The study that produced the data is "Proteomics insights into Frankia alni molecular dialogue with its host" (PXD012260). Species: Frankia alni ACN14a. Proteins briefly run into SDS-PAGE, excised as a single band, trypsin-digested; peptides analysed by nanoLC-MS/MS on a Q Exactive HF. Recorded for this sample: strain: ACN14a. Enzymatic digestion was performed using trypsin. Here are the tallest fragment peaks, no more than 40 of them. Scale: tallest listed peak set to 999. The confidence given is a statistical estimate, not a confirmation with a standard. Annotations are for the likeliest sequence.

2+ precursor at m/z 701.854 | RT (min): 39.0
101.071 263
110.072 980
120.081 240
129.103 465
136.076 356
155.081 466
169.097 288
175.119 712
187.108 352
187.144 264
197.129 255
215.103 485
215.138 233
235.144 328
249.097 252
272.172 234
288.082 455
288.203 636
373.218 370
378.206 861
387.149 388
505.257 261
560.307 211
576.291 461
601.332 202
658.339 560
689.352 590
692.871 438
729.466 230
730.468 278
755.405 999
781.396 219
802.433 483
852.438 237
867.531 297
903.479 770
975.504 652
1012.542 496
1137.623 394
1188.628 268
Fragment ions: y6 560.307, y7 +E 689.352, y8 +I 802.433, y9 +T 903.479, y12 +GDL 1188.628, b2 +VD 215.103, b4 +GD 387.149, y1-H2O 129.103, a2 187.108, int. DGD 288.082
Match: VDGDLTIEEAAAAK - 0.90
Matched intensity: 26% | Bonds covered: 6 of 13 | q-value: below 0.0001 | Measured neutral mass: 1401.693 Da